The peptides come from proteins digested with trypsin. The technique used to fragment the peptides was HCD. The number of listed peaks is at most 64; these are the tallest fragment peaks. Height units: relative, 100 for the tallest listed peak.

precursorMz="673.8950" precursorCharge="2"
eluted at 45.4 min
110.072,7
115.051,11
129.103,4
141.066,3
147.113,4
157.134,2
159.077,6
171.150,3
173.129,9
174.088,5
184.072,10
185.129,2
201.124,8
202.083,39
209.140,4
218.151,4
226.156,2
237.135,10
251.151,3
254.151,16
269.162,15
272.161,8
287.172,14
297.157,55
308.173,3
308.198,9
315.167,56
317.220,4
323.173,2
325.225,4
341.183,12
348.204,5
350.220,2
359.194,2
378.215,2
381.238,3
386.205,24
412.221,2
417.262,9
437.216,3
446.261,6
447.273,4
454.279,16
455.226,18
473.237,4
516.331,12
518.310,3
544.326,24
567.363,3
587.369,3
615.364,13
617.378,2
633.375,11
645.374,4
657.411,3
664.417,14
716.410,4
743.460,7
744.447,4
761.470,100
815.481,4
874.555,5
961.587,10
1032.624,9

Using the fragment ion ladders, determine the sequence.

A neutral mass of 1345.775 Da follows from the precursor at m/z 673.8950 with charge 2+.

y-ion ladder, read starting at the C-terminus, from H2O plus a proton (19.018):
y1 147.113: +128.095 = K
y2 218.151: +71.038 = A
y3 317.220: +99.069 = V
y4 454.279: +137.059 = H
y5 567.363: +113.084 = L/I
y6 664.417: +97.054 = P
y7 761.470: +97.053 = P
y8 874.555: +113.085 = L/I
y9 961.587: +87.032 = S
y10 1032.624: +71.037 = A
Beyond the last y ion, up to the whole peptide (MH+): 314.16 = a gap that may be K + W (this step gives no order)

Here is the b series, read from the N-terminus and starting from a proton (1.007):
b(n) 115.051: +114.044 = a gap consistent with N, or G + G
b(n) 202.083: +87.032 = S
b(n) 315.167: +113.084 = L/I
b(n) 386.205: +71.038 = A
b(n) 473.237: +87.032 = S

Result: [114.044]SLASLPPLHVAK, incomplete where a mass is shown. Read L as L or I.

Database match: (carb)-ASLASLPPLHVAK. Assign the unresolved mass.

114.044 = (carb)-A (calculated 114.043)
Total: 1345.772 Da calculated, 1345.775 Da from the precursor.

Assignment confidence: 99%
Annotation:
761.470	y7
315.167	b3
297.157	b3-H2O
202.083	b2
386.205	b4
544.326	internal-PPLHV
455.226	b5-H2O
454.279	y4
254.151	internal-SLA-H2O
664.417	y6
287.172	a3
615.364	internal-PPLHVA
115.051	b1
184.072	b2-H2O
237.135	internal-HV
961.587	y9
308.198	internal-LPP
1032.624	y10
201.124	y2-NH3
272.161	internal-SLA
110.072	imm(H)
159.077	internal-AS
874.555	y8
348.204	internal-PLH
174.088	a2
447.273	internal-PLHV
218.151	y2
209.140	internal-HV-CO
129.103	y1-H2O
317.220	y3
744.447	y7-NH3
147.113	y1
473.237	b5
141.066	internal-AS-H2O
518.310	internal-PLHVA
567.363	y5
381.238	y7 2+
251.151	internal-LH
308.173	internal-HVA
185.129	internal-LA
359.194	internal-SLAS
350.220	internal-LHV
157.134	internal-LA-CO